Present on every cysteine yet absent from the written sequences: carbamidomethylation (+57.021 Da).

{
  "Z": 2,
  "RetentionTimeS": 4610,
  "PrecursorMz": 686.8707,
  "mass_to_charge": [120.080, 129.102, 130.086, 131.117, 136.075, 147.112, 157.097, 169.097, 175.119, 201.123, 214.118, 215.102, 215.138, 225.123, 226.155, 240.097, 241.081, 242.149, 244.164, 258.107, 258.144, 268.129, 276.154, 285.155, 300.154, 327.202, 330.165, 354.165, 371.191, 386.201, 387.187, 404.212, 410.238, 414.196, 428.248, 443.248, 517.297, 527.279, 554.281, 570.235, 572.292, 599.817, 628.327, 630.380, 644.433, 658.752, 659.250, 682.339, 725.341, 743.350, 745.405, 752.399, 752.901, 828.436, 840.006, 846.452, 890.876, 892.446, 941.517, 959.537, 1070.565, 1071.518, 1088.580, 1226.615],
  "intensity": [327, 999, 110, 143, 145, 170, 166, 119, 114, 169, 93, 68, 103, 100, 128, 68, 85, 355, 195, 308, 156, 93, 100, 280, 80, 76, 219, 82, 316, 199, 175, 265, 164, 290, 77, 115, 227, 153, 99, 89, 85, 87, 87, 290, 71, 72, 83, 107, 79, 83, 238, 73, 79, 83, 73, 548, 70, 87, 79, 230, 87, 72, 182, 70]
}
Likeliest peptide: (+43.01)-LQELTDLLQEK
Posterior probability: 0.99
Alternative assignments: n/a
Mods: carbamylation on the N-terminus
Error: +1.7 ppm
Intensity explained: 68%
Source protein: E3 ubiquitin-protein ligase BRE1A (RNF20, Q5VTR2)
Position in protein: 232-242
Organism: Homo sapiens
Neutral mass: 1371.727 Da
Ion assignments: a1 at 129.102 | y7 at 846.452 | int(LQ) at 242.149 | int(QEL) at 371.191 | int(QE) at 258.107 | b3 at 414.196 | y5 at 630.380 | b2 at 285.155 | y3 at 404.212 | y6 at 745.405 | y8 at 959.537 | y4 at 517.297 | int(LTD) at 330.165 | a3 at 386.201 | y9 at 1088.580 | y3-NH3 at 387.187 | y1 at 147.112 | b1 at 157.097 | y2-H2O at 258.144 | b4 at 527.279 | int(LTDL) at 443.248 | y1-NH3 at 130.086 | int(LT) at 215.138 | y2 at 276.154 | b2-NH3 at 268.129 | b5 at 628.327 | y9-H2O at 1070.565 | y10-H2O 2+ at 599.817 | b6 at 743.350 | y7-H2O at 828.436 | b6-H2O at 725.341 | y8-H2O at 941.517 | b10 at 1226.615 | int(QE-H2O) at 240.097

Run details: Sample species: Homo sapiens. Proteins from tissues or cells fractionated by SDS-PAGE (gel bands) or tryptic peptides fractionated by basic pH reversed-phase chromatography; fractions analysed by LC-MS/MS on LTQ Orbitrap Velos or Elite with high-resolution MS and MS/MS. Conditions of this sample: clinical group: histologically normal; time: fetal; material: testis; extract: basic reversed-phase peptide fractionation; method: basic reversed-phase fractionation, LTQ Orbitrap Elite; fraction: 12. The protease used was trypsin. MS2 fragmentation method: HCD.